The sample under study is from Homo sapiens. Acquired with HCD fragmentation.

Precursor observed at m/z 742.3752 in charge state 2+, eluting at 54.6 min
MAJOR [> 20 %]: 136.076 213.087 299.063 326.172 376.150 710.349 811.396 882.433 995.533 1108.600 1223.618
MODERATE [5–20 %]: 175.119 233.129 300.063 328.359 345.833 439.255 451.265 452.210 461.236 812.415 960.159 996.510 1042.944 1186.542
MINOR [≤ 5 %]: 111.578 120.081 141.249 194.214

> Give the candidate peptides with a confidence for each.
YPDLLATSGDYLR
Estimated confidence: 99%
Runners-up: none in contention

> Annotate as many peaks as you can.
175.119,y1
451.265,y3
710.349,y6
811.396,y7
882.433,y8
1108.600,y10
1223.618,y11
376.150,b3
233.129,a2
213.087,PD internal
326.172,PDL internal
439.255,PDLL internal
136.076,imm(Y)

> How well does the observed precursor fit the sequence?
That is an error of +0.3 ppm, since the calculated m/z is 742.3750.

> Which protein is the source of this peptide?
DDB1- and CUL4-associated factor 7 (DCAF7, P61962), residues 84 to 96.